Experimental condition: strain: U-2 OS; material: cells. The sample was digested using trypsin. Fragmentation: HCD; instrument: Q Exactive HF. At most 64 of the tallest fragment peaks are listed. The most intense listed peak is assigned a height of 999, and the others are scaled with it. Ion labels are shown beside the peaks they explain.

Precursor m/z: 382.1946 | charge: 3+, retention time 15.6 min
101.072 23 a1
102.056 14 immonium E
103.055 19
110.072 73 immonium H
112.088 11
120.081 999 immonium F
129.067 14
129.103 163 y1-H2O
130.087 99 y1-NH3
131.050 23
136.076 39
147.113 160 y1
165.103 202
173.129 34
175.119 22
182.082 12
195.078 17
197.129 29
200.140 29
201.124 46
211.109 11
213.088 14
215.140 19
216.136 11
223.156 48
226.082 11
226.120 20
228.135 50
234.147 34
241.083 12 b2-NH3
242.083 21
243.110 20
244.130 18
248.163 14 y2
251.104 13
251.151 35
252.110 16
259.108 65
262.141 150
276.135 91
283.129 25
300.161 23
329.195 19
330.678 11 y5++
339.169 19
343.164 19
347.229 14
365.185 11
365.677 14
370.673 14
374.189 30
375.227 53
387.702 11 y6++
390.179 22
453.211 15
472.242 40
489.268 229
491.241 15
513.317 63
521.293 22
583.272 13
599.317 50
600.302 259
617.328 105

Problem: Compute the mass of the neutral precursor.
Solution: 1143.562 Da. Working: subtract the proton mass 1.00728 from the m/z, then multiply by 3.

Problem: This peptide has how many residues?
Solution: Number of residues: 9.

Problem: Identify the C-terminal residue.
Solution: Lysine, i.e. K.

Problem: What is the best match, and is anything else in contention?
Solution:
1) QELNHQFTK - 90%

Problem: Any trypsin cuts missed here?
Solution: Missed sites: 0.

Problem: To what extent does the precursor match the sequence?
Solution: The expected m/z is 382.1964, making the error -4.6 ppm.